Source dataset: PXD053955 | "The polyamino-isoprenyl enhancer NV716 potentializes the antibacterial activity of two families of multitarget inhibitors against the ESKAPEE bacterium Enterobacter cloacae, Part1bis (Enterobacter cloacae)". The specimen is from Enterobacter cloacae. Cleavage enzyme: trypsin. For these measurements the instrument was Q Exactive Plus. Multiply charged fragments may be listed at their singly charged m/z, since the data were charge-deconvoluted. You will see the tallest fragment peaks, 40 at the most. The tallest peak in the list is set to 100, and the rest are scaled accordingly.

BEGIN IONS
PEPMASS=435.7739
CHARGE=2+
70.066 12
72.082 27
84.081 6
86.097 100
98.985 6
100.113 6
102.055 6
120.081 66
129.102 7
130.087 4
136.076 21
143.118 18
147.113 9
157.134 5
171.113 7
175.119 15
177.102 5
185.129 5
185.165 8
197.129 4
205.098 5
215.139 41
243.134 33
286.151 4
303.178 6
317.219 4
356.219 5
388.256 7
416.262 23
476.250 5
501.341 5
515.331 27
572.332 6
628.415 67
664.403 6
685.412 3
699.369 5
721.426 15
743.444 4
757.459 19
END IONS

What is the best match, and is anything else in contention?
  LELVIQR (near certain, 99%)

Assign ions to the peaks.
y1 175.119 | y2 303.178 | y3 416.262 | y4 515.331 | y5 628.415 | y6 757.459 | b2 243.134 | b3 356.219 | y2-NH3 286.151 | a2 215.139 | V immonium 72.082 | L/I immonium 86.097 | E immonium 102.055